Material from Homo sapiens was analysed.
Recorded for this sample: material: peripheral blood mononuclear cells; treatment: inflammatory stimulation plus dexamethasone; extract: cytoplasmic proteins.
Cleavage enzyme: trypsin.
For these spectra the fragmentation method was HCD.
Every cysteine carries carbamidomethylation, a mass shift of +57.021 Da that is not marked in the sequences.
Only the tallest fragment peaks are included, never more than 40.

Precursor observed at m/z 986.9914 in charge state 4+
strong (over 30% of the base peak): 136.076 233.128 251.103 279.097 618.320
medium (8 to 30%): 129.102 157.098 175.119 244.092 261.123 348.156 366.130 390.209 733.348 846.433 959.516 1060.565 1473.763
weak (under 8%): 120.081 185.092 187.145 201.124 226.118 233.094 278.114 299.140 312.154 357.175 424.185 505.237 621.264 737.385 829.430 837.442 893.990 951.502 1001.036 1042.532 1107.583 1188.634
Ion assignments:
ion	m/z
y1	175.119
y3	390.209
y4	505.237
y5	618.320
y6	733.348
y7	846.433
y8	959.516
y9	1060.565
y13	1473.763
y13 2+	737.385
y15 2+	837.442
y16 2+	893.990
y17 2+	951.502
y18 2+	1001.036
b2	279.097
b3	366.130
a2	251.103
int. VG-CO	129.102
int. VG	157.098
int. SP	185.092
int. TV	201.124
int. PY-CO	233.128
int. DQ	244.092
int. PY	261.123
int. YN	278.114
int. YSP	348.156
int. DQI	357.175
int. PYY	424.185
immonium Y	136.076
Candidates: {"N(deam)YSPYYNTIDDLKDQIVDLTVGNNKTLLDIDNTR": "fairly high, 85%"}
Modifications: deamidation on N1
Elemental formula: C172H270N44O62
Precursor error: +1.0 ppm
Protein's organism: Homo sapiens
Neutral mass: 3943.936 Da